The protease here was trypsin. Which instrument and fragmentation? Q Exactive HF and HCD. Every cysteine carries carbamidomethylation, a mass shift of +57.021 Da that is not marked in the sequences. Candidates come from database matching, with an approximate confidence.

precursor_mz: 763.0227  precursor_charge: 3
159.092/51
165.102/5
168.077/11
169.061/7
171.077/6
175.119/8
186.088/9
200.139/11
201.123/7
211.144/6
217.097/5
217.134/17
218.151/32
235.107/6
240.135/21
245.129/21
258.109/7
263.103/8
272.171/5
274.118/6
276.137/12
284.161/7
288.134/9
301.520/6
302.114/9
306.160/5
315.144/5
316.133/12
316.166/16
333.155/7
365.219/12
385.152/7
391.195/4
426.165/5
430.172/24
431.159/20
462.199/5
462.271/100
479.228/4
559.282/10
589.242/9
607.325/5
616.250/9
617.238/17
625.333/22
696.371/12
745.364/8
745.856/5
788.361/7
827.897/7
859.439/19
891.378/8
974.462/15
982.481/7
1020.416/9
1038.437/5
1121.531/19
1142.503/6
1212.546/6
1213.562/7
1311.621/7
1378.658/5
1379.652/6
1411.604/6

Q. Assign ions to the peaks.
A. 159.092 = imm. W; 168.077 = b(2)-H2O+; 169.061 = b(2)-NH3+; 186.088 = b(2)+; 200.139 = y(2)-H2O+; 201.123 = y(2)-NH3+; 217.134 = internal PF-CO; 218.151 = y(2)+; 235.107 = internal YA; 245.129 = internal PF; 258.109 = internal QE; 263.103 = internal FD; 274.118 = internal DW-CO; 276.137 = internal FQ; 302.114 = internal DW; 315.144 = b(3)-H2O+; 316.133 = b(3)-NH3+; 316.166 = internal PFA; 333.155 = b(3)+; 365.219 = y(3)+; 391.195 = internal KFD; 426.165 = internal FDY; 430.172 = b(4)-H2O+; 431.159 = b(4)-NH3+; 462.271 = y(4)+; 479.228 = y(8)-NH3++; 616.250 = b(5)-H2O+; 617.238 = b(5)-NH3+; 625.333 = y(5)+; 696.371 = y(6)+; 859.439 = y(7)+; 891.378 = b(7)-H2O+; 974.462 = y(8)+; 1020.416 = b(8)-H2O+; 1038.437 = b(8)+; 1121.531 = y(9)+; 1378.658 = y(11)+; 1379.652 = y(11)+ M+1; 1411.604 = b(11)-NH3+

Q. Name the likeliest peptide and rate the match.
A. QGFDWFQEKFDYAYPFAK
Est. probability: 0.99

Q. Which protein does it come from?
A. Aminopeptidase N (pepN, A0ABY6I568), residues 235 to 252.

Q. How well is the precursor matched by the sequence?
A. We calculate m/z 763.0213, so the error is +1.8 ppm.